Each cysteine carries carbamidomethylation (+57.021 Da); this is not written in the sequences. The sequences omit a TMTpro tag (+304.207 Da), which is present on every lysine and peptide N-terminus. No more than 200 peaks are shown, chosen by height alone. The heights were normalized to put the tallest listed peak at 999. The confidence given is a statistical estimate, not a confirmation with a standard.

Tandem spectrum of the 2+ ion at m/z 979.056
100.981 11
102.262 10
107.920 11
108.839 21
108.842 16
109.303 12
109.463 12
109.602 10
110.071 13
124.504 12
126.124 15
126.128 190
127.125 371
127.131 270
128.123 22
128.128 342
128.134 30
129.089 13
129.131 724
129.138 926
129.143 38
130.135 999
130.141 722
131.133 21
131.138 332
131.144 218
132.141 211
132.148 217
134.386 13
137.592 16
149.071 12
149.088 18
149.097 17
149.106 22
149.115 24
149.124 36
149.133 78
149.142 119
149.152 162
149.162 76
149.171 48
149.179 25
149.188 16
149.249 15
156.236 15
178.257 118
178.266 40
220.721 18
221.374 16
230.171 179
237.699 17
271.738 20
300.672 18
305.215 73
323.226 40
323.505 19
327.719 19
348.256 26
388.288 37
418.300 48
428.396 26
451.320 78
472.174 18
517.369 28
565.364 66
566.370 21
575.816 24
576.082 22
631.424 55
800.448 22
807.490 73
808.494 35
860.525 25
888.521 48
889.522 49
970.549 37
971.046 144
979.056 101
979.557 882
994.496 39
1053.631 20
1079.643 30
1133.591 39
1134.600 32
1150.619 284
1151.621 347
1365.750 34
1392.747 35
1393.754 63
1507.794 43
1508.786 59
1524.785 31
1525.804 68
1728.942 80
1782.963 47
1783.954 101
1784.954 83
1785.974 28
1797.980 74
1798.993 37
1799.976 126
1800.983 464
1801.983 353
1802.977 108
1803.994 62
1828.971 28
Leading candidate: LGRQEFDLENK
Assignment confidence: 0.99
Modifications: only the fixed ones
Formula: C74[13C]14H143N19[15N]4O26
Share of listed intensity explained: 61%
Bond coverage: 6 of 10
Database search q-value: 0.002
Source protein: Phosphoglucomutase-like protein 5 (Pgm5, Q8BZF8)
Residues: 175-185
Protein's organism: Mus musculus
Annotated peaks:
451.320	y1
565.364	y2
807.490	y4
418.300	b1
631.424	b3
888.521	b5
1150.619	b7
575.816	b7++
1392.747	b9
1133.591	b7-NH3
860.525	a5
970.549	precursor-NH3++
979.056	precursor++
305.215	tag ion
126.124	tag reporter
126.128	tag reporter
127.125	tag reporter
127.131	tag reporter
128.123	tag reporter
128.128	tag reporter
128.134	tag reporter
129.131	tag reporter
129.138	tag reporter
129.143	tag reporter
130.135	tag reporter
130.141	tag reporter
131.133	tag reporter
131.138	tag reporter
131.144	tag reporter
132.141	tag reporter
132.148	tag reporter
566.370	y2 iso1
808.494	y4 iso1
889.522	b5 iso1
1134.600	b7-NH3 iso1
1151.621	b7 iso1

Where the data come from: The sample material stems from Mus musculus. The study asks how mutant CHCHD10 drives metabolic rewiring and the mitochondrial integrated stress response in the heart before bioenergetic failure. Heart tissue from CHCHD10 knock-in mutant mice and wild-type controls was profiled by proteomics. Sample conditions: material: heart. Protein digestion was performed with trypsin. Acquisition details: instrument Orbitrap Fusion Lumos, fragmentation HCD.